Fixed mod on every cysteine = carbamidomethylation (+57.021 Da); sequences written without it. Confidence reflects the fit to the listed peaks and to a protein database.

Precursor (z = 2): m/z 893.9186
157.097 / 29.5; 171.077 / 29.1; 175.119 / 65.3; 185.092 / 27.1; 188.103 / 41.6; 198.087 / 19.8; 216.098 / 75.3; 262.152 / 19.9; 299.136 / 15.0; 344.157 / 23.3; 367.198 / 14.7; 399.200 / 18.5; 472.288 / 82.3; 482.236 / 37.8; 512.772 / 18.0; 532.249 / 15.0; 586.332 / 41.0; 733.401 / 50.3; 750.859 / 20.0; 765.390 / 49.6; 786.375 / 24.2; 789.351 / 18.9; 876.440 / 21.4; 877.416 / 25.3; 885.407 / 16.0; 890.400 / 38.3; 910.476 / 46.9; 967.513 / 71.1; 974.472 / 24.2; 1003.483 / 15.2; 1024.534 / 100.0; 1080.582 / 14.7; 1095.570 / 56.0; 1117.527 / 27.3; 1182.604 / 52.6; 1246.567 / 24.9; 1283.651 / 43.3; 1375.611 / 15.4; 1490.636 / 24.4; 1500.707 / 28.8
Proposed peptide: NTAGCTSAGPHFNPLSR (prob. 0.99)
Formula: C74H115N25O25S
Calculated monoisotopic mass: 1785.8217 Da
Mass error: +0.5 ppm
Share of listed intensity explained: 61%
Bond coverage: 13 of 16
Neutral mass: 1785.823 Da
Order taken from the database: N1-T2, P10-H11, P14-L15
Interpreted peaks:
175.119 → y1
262.152 → y2
472.288 → y4
586.332 → y5
733.401 → y6
967.513 → y8
1024.534 → y9
512.772 → y9++
1095.570 → y10
1182.604 → y11
1283.651 → y12
1500.707 → y14
750.859 → y14++
786.375 → y15++
216.098 → b2
344.157 → b4
198.087 → b2-H2O
188.103 → a2
885.407 → precursor-NH3++

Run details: Biological source: Homo sapiens. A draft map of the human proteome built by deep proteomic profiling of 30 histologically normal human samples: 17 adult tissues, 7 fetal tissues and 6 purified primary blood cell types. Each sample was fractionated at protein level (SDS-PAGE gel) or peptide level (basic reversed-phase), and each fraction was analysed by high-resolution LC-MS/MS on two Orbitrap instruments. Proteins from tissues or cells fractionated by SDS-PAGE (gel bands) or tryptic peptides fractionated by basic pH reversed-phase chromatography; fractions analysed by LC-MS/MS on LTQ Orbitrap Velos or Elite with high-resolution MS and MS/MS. Tandem mass spectra were obtained by HCD.